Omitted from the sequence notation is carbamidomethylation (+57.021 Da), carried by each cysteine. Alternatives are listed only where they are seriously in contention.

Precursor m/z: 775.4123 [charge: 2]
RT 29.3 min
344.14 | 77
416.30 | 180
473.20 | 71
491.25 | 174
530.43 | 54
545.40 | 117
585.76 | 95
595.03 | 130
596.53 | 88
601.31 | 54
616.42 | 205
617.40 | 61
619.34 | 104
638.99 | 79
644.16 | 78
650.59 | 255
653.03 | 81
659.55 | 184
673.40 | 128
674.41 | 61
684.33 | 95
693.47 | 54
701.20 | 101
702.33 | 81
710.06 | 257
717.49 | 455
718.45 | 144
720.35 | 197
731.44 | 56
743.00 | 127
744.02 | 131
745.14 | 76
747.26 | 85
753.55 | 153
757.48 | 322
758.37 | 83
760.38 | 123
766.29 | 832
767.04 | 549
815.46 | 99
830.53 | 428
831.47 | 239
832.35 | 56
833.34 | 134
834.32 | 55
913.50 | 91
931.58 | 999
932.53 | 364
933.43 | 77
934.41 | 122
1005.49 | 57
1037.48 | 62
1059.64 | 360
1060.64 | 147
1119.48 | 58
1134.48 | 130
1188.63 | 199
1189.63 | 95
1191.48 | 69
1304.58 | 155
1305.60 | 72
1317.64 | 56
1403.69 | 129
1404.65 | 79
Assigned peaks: y9+ at 931.58; p-H2O++ at 766.29; y7+ at 717.49; y8+ at 830.53; y9+ iso1 at 932.53; y10+ at 1059.64; y13++ at 710.06; y8+ iso1 at 831.47; y6+ at 616.42; y11+ at 1188.63; b6+ at 720.35; y12++ at 659.55; y4+ at 416.30; b4+ at 491.25; b12+ at 1304.58; y10+ iso1 at 1060.64; y7+ iso1 at 718.45; b7+ at 833.34; y11++ at 595.03; b10+ at 1134.48; b13+ at 1403.69; b8+ at 934.41; y5+ at 545.40; b5+ at 619.34; b7-H2O+ at 815.46; y11+ iso1 at 1189.63; b11++ at 596.53; b12++ at 653.03; b13+ iso1 at 1404.65; b3-H2O+ at 344.14; b12+ iso1 at 1305.60; b4-H2O+ at 473.20; b11+ at 1191.48; y6+ iso1 at 617.40; b9+ at 1005.49; y12+ at 1317.64; b7+ iso1 at 834.32; y10++ at 530.43; b5-H2O+ at 601.31
Ranked matches:
- MTEEKTLTAEGLVK (confidence 99%)
Elemental formula: C66H116N16O24S | Calculated monoisotopic mass: 1548.8069 Da | Intensity explained: 71% | Bond coverage: 13 of 13 | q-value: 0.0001 | Residues the ladder does not order: none

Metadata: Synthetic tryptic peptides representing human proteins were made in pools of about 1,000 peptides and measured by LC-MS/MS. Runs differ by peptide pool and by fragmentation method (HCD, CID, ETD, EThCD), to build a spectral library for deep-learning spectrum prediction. Conditions of this sample: run type: standard; material: synthetic tryptic peptide pool. The spectra come from Orbitrap Fusion ETD, and fragmentation was by CID. MS2 resolution: low (0.5 m/z tolerance). Source: synthetic peptides.